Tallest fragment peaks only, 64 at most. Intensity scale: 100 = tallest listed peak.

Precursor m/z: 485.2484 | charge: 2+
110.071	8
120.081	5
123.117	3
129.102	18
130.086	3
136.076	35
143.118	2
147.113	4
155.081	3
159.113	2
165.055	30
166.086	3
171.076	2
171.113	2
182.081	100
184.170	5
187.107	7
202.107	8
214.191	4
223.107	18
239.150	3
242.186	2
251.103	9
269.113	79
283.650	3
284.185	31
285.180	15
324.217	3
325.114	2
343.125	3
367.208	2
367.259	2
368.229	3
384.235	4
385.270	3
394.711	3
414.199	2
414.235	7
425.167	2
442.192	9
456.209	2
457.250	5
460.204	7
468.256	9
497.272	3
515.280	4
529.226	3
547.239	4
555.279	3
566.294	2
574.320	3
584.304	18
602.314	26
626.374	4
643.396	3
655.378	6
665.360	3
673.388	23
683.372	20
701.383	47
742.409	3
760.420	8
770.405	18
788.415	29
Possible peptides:
#1 KIGDTSVSY (99%)
Molecular formula: C42H68N10O16
Calculated monoisotopic mass: 968.4815 Da
Bonds covered: 6 of 8
Residues whose order the peaks leave open: K1-I2, G3-D4
Annotated peaks: 136.08 -> imm Y, 143.12 -> int(IG-CO), 159.11 -> int(SV-CO), 171.11 -> int(IG), 182.08 -> y1, 187.11 -> int(SV), 214.19 -> a2, 242.19 -> b2, 251.10 -> y2-H2O, 269.11 -> y2, 394.71 -> b8++, 414.24 -> b4, 497.27 -> b5-H2O, 515.28 -> b5, 574.32 -> a6, 584.30 -> b6-H2O, 602.31 -> b6, 673.39 -> a7, 683.37 -> b7-H2O, 701.38 -> b7, 760.42 -> a8, 770.41 -> b8-H2O, 788.42 -> b8

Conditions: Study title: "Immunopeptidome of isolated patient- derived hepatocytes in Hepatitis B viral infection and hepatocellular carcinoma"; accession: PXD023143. Derived from Homo sapiens. Conditions of this sample: extract: HLA-I bound peptides (immunoprecipitation). No protease digestion was performed before the peptides were measured. Acquisition: HCD on Orbitrap Fusion Lumos.